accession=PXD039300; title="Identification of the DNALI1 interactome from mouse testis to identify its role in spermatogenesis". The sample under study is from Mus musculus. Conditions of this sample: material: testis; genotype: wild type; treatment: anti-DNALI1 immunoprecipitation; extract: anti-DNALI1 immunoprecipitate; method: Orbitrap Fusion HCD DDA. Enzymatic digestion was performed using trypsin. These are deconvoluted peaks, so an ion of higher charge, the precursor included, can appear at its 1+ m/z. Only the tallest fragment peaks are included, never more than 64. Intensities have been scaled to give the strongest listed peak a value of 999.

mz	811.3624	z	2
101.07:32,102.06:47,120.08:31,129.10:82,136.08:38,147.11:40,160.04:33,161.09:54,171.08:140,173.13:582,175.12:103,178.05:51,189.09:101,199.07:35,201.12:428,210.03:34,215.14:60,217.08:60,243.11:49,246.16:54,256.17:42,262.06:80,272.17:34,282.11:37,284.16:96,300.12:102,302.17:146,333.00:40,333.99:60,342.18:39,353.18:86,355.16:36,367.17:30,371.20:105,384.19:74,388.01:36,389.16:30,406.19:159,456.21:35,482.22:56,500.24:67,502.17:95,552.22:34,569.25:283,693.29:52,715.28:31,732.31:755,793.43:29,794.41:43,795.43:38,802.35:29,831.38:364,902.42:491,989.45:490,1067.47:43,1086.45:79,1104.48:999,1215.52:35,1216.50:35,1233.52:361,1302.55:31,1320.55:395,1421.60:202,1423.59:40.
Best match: none found
Precursor neutral mass: 1620.710 Da